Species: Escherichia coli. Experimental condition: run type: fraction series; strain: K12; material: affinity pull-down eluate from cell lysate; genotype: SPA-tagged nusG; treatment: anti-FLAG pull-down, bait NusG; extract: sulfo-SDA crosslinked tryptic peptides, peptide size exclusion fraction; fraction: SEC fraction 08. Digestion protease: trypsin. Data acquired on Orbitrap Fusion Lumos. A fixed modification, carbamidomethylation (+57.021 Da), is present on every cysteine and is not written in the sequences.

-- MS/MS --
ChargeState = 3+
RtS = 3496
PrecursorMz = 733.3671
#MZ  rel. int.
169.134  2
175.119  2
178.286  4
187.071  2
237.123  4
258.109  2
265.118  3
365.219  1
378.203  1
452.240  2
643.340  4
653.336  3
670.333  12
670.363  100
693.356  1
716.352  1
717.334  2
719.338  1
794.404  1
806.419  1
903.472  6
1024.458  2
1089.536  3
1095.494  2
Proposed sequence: TYLVTLESPVADDTAEQFAK (90%)
Mods: none
Formula: C98H152N22O35
Calculated monoisotopic mass: 2197.0790 Da
Share of listed intensity explained: 10%
Protein match: Ribosomal small subunit pseudouridine synthase A (rsuA, P0AA45)
Location: 131-150
Observed mass: 2197.079 Da
Residues the ladder does not order: T1-Y2, V4-V10, A15-Q17, F18-K20
Peak identities:
y3: 365.219
y6: 693.356
y7: 794.404
y9: 1024.458
y10: 1095.494
b2: 265.118
b3: 378.203
a2: 237.123